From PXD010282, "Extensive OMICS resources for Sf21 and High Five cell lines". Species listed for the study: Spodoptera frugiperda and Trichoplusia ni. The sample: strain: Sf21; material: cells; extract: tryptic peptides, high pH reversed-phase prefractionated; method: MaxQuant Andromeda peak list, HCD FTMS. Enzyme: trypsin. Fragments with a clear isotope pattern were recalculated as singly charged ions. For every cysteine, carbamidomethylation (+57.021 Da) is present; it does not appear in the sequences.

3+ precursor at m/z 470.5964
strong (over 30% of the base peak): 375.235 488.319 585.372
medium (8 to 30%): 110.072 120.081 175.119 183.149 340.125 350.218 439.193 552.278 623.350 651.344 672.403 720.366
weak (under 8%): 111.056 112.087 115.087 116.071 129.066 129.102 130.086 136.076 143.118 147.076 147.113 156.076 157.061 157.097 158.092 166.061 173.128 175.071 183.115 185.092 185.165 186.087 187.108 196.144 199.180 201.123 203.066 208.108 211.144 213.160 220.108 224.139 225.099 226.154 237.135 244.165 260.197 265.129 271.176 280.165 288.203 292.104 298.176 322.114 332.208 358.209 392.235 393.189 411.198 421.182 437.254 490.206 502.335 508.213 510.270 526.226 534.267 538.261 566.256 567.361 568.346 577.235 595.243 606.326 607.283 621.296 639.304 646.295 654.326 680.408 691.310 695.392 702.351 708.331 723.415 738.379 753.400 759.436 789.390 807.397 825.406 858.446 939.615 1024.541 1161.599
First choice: IVHSDVSSPLSLR
P(correct): 99%
Mods: none
Molecular formula: C61H104N18O20
Monoisotopic mass: 1408.7674 Da
Intensity explained: 76%
Bond coverage: 11 of 12
Observed mass: 1408.767 Da
Order not shown by the fragments: I1-V2
Fragment assignments:
110.072 immonium H
112.087 immonium R-NH3
147.076 internal-SS-CO
157.061 internal-SS-H2O
157.097 internal-SP-CO
158.092 y1-NH3
173.128 internal-LS-CO
175.071 internal-SS
175.119 y1
183.115 internal-LS-H2O
183.149 internal-PL-CO
185.092 internal-SP
185.165 a2
187.108 internal-VS
201.123 internal-LS
203.066 internal-SD
211.144 internal-PL
213.160 b2
225.099 internal-HS
237.135 internal-VH
271.176 y2-NH3
280.165 internal-SPL-H2O
288.203 y2
298.176 internal-SPL
322.114 internal-HSD-H2O
332.208 b3-H2O
340.125 internal-HSD
350.218 b3
358.209 y3-NH3
375.235 y3
437.254 b4
439.193 internal-VHSD
488.319 y4
534.267 b5-H2O
552.278 b5
567.361 y5-H2O
568.346 y5-NH3
585.372 y5
623.350 a6
651.344 b6
672.403 y6
720.366 b7-H2O
738.379 b7
759.436 y7
807.397 b8-H2O
825.406 b8